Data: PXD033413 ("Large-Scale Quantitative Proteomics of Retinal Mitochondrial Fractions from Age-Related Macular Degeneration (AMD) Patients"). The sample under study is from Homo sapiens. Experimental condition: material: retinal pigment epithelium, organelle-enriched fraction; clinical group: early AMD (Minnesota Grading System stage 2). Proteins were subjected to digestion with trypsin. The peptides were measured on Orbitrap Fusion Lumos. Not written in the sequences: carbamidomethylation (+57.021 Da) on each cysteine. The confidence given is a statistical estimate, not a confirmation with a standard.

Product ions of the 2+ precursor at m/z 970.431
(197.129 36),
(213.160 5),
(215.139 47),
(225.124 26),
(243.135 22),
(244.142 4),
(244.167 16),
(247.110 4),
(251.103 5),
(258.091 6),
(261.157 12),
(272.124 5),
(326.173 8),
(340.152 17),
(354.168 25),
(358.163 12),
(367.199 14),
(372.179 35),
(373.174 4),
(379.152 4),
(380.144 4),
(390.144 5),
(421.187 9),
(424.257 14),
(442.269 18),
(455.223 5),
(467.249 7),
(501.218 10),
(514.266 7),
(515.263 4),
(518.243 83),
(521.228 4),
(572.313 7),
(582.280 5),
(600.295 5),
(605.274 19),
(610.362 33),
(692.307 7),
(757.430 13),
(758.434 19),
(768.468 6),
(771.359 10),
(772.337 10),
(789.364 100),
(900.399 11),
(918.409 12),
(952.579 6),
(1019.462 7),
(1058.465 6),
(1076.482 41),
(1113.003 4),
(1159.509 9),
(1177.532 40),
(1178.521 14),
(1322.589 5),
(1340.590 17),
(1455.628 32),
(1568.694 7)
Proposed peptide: EIEIDYTGTEPSSPCNK (confident)
Modifications: only the fixed ones; Chemical formula: C81H126N20O33S; Monoisotopic mass: 1938.8517 Da; Share of listed intensity explained: 72%; Bond coverage: 14 of 16; Source protein: Cell cycle control protein 50A (TMEM30A, Q9NV96); Position in protein: 77-93; Organism: Homo sapiens; Order not fixed by the main ion series: E1-I2, N16-K17
Peak labels: 789.36 y7; 518.24 y4; 215.14 a2; 1076.48 y10; 1177.53 y11; 372.18 b3; 1455.63 y13; 225.12 b2-H2O; 354.17 b3-H2O; 243.14 b2; 605.27 y5; 1340.59 y12; 340.15 int. EID-H2O; 261.16 y2; 918.41 y8; 358.16 int. EID; 900.40 y8-H2O; 771.36 y7-H2O; 772.34 y7-NH3; 501.22 y4-NH3; 1159.51 y11-H2O; 421.19 y3; 1568.69 y14; 1019.46 y9; 467.25 b4-H2O; 692.31 y6; 258.09 int. PC; 1058.47 y10-H2O; 272.12 int. PSS; 582.28 b5-H2O; 600.30 b5; 1322.59 y12-H2O; 521.23 int. EIDY